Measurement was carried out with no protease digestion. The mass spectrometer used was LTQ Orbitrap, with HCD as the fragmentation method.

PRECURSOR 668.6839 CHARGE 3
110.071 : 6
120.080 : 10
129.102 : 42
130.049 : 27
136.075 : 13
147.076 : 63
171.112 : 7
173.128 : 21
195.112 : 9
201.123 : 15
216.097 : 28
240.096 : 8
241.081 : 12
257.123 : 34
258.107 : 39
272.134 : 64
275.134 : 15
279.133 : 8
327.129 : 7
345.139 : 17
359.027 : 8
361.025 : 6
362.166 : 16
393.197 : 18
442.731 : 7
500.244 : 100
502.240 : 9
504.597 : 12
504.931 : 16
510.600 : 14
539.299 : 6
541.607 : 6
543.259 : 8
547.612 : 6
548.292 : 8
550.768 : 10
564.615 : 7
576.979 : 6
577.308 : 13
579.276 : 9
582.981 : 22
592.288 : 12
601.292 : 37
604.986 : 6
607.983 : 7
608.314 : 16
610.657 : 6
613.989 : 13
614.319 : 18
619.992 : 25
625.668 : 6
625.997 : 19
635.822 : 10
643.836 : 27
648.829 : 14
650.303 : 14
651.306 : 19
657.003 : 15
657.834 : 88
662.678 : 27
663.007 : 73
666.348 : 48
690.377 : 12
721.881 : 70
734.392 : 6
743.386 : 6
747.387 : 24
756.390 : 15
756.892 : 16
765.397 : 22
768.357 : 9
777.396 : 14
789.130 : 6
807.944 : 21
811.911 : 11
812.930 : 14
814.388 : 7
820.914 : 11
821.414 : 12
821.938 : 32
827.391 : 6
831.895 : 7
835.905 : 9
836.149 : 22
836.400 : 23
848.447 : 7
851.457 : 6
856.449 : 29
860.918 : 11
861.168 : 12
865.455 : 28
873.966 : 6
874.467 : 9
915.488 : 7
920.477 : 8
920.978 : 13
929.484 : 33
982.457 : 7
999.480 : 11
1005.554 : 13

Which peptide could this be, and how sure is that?
RDRDLEVDTTLKSLSQQ
Conf.: 0.99

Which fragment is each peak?
500.244 → b8(2+)
657.834 → b11(2+)
663.007 → precursor-17(3+)
721.881 → b12(2+)
272.134 → b2
147.076 → y1
258.107 → y2-17
601.292 → b10(2+)
257.123 → y2-18
929.484 → b16(2+)
821.938 → b14(2+)
856.449 → b15-18(2+)
216.097 → internal SQ
865.455 → b15(2+)
130.049 → y1-17
662.678 → precursor-18(3+)
765.397 → b13(2+)
173.128 → internal SL-28
393.197 → b6(2+)
345.139 → y3-17
756.892 → b13-18(2+) 13C
362.166 → y3
275.134 → y2
201.123 → internal SL
756.390 → b13-18(2+)
812.930 → b14-18(2+)
648.829 → b11-18(2+)
920.978 → b16-17(2+)
1005.554 → y9
592.288 → b10-18(2+)
690.377 → y6
999.480 → b8
550.768 → b9(2+)
768.357 → b6-17
920.477 → b16-18(2+)
543.259 → b4
982.457 → b8-17
442.731 → b7(2+)

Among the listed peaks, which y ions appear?
y1, y2, y3, y6 and y9.